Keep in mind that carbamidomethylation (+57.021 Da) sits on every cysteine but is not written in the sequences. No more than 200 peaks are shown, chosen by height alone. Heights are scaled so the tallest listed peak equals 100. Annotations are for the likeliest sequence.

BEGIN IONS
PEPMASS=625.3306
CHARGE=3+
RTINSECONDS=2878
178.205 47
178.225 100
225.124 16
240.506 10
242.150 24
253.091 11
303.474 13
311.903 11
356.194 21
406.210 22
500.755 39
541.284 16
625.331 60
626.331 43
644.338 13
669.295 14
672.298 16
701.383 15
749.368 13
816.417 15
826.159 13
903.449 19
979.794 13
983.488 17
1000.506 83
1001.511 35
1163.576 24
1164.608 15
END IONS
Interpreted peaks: 644.34 y6; 816.42 y8; 903.45 y9; 1000.51 y10; 500.76 y10++; 1163.58 y11; 242.15 b2; 356.19 b3; 983.49 y10-NH3; 225.12 b2-NH3; 625.33 precursor+++; 406.21 int(K(gg)Y); 1001.51 y10 isotope
Leading candidate: LQNIK(gg)YPSATNNTPAK
Reliability: fairly high, 90%
Modifications: a diglycine remnant of ubiquitin on K5
Chemical formula: C81H132N24O27
Theoretical neutral mass: 1872.9694 Da
Mass error: +0.3 ppm
Explained intensity: 53%
Protein: Gem-associated protein 5 (GEMIN5, Q8TEQ6)
Taxon: Homo sapiens
Observed mass: 1872.970 Da

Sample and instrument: Sample: Homo sapiens. Sample details: strain: HEK293T; material: cells; genotype: mysterin wild type overexpression; extract: K-ε-GG ubiquitin remnant peptide enrichment. The enzyme used for digestion was trypsin. Setup: Orbitrap Fusion Lumos, HCD.